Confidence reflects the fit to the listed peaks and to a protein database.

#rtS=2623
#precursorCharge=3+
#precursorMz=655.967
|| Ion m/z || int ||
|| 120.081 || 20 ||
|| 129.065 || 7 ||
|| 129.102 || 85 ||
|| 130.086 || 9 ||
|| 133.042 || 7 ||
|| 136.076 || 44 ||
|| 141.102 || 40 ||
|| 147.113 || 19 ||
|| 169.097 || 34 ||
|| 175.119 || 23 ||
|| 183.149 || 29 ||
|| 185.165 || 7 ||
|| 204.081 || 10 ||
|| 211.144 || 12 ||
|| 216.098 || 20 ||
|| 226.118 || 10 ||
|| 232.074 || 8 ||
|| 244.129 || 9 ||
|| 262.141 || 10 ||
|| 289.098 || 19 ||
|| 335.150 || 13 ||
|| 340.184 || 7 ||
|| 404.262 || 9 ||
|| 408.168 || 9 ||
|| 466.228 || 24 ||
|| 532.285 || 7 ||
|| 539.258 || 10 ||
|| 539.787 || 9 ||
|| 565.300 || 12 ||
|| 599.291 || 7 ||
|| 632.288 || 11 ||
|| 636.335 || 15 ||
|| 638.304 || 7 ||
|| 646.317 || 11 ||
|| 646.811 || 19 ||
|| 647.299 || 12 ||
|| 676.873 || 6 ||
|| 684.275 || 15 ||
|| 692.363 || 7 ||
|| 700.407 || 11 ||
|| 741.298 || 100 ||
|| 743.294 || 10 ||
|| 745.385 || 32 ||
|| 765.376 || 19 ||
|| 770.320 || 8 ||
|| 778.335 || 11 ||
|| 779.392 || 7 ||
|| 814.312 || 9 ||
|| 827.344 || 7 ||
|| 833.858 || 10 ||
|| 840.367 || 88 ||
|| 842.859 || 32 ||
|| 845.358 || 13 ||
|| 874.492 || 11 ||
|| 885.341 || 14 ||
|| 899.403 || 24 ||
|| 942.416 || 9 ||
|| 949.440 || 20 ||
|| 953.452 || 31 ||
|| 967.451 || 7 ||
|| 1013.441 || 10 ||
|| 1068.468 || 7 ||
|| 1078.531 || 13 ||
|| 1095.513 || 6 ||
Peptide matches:
  APIEDEDDKIVGGYEC(+57.02)R, probability 0.99
Formula: C82H128N22O32S
Monoisotopic mass: 1964.8786 Da
Matched intensity: 51%
Cleavages seen: 12 of 16
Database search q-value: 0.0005
Measured neutral mass: 1964.879 Da
Termini: one end was not made by the enzyme
Marked peaks: 133.04 (imm C(cam)) | 136.08 (imm Y) | 141.10 (a2) | 169.10 (b2) | 175.12 (y1) | 183.15 (internal PI-CO) | 211.14 (internal PI) | 244.13 (internal DK) | 335.15 (y2) | 340.18 (internal PIE) | 632.29 (y16^3) | 647.30 (y11-H2O^2) | 684.28 (y5) | 741.30 (y6) | 770.32 (b7) | 778.34 (y13^2) | 833.86 (y14-H2O^2) | 840.37 (y7) | 842.86 (y14^2) | 885.34 (b8) | 899.40 (y15^2) | 953.45 (y8) | 1013.44 (b9)

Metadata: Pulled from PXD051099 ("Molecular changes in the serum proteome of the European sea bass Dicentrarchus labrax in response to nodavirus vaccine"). The sample analysed here came from Dicentrarchus labrax. The study characterises the serum proteome of European sea bass by shotgun proteomics and compares serum from fish vaccinated against red-spotted grouper nervous necrosis nodavirus (RGNNV) with serum from unvaccinated fish. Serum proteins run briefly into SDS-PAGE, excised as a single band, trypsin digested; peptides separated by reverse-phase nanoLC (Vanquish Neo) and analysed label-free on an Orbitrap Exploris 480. Recorded for this sample: material: blood serum. The enzyme used for digestion was trypsin. Spectra from Orbitrap Exploris 480.